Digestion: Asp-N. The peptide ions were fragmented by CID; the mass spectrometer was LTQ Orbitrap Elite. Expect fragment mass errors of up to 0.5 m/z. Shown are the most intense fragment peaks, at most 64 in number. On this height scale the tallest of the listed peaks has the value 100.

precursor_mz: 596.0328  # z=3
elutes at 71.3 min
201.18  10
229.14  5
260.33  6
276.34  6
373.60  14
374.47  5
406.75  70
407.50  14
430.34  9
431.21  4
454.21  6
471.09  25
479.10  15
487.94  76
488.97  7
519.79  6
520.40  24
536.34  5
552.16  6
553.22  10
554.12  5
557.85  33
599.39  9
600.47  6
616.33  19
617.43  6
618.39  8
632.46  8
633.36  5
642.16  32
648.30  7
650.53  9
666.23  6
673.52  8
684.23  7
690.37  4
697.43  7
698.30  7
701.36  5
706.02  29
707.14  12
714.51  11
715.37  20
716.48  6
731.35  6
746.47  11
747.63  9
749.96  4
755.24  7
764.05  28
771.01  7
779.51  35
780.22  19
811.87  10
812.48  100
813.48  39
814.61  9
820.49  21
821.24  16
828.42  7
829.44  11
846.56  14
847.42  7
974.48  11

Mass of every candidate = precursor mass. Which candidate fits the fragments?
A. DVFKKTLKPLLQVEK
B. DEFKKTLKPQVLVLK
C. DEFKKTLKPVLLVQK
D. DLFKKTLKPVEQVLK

Best fit: D

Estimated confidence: very high, 99%
What each peak is: 201.18 a2 | 229.14 b2 | 406.75 y7 2+ | 471.09 y8 2+ or y12 3+ | 487.94 b8 2+ | 536.34 b9 2+ | 557.85 y14 3+ | 599.39 y5-NH3 | 616.33 y5 | 617.43 y5 M+1 | 632.46 b5 | 642.16 y11 2+ | 650.53 b11 2+ | 714.51 b12 2+ | 715.37 y6 | 716.48 y6 M+1 | 764.05 b13 2+ | 779.51 y13 2+ | 812.48 y7 | 813.48 y7 M+1 | 820.49 b14 2+ | 828.42 b7-H2O | 829.44 b7-NH3 | 846.56 b7 | 847.42 b7 M+1 | 974.48 b8